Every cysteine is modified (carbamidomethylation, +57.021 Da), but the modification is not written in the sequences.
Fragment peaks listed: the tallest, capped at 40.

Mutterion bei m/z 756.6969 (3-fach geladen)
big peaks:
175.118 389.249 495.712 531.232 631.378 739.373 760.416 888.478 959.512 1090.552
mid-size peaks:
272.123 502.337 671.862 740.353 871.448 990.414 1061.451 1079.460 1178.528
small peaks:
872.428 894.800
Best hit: SPSYTEAQGSAVMAQEEITIR
Est. probability: 99%
Modified residues: none | Calculated monoisotopic mass: 2267.0740 Da | Intensity explained: 76% | Bonds covered: 10 of 20 | Protein: Arginine biosynthesis bifunctional protein ArgJ (argJ, P59612) | Species: Pseudomonas putida
Marked peaks: y1 at 175.118 | b3 at 272.123 | y3 at 389.249 | y4 at 502.337 | y5 at 631.378 | y6 at 760.416 | y7-NH3 at 871.448 | y7 at 888.478 | y8 at 959.512 | b10-H2O at 990.414 | b11-H2O at 1061.451 | b11 at 1079.460 | y9 at 1090.552 | b12 at 1178.528

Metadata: Sample: Pseudomonas putida KT2440. Recorded for this sample: strain: PaW85 (KT2440 isogenic); material: whole cells; genotype: truA deletion; medium: M9 glucose + casamino acids; time: mid-log phase. Digestion enzyme: trypsin. The peptides were measured on LTQ Orbitrap XL.